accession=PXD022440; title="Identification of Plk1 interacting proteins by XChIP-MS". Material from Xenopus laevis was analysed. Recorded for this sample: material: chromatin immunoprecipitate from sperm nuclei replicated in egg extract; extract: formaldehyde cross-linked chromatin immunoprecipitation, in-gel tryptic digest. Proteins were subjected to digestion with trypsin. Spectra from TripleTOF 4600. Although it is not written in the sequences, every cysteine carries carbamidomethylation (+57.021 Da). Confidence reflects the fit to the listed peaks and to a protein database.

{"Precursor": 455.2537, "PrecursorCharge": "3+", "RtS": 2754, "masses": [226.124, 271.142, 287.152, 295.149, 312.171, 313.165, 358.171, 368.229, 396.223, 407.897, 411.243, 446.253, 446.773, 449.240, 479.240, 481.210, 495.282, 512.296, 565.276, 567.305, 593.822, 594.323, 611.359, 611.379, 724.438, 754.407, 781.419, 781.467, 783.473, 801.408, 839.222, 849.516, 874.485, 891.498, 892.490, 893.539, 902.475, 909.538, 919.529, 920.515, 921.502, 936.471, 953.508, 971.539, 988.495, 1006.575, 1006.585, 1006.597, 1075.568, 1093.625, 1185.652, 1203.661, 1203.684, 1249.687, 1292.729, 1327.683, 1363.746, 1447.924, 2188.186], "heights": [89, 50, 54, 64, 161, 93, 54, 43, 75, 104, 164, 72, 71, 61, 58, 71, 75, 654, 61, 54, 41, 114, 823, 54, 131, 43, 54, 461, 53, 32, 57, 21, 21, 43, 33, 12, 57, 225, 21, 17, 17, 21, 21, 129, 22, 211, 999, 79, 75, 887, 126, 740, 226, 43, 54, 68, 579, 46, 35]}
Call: AAQSPQGLVTVHR - 0.99
Chemical formula: C58H98N20O18; Intensity explained: 63%; Bonds covered: 10 of 12; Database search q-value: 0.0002; Residues whose order the peaks leave open: V11-R13
Matched peaks: 271.142 is b3, 295.149 is y2-NH3, 358.171 is b4, 396.223 is internal PQGL, 407.897 is y11³⁺, 411.243 is y3, 446.253 is y8-H2O²⁺, 495.282 is y9-NH3²⁺, 512.296 is y4, 565.276 is b6-H2O, 611.359 is y5, 724.438 is y6, 781.467 is y7, 892.490 is y8-NH3, 909.538 is y8, 936.471 is b10-NH3, 953.508 is b10, 1006.575 is y9, 1093.625 is y10, 1203.661 is y11-H2O, 1292.729 is y12, 1363.746 is precursor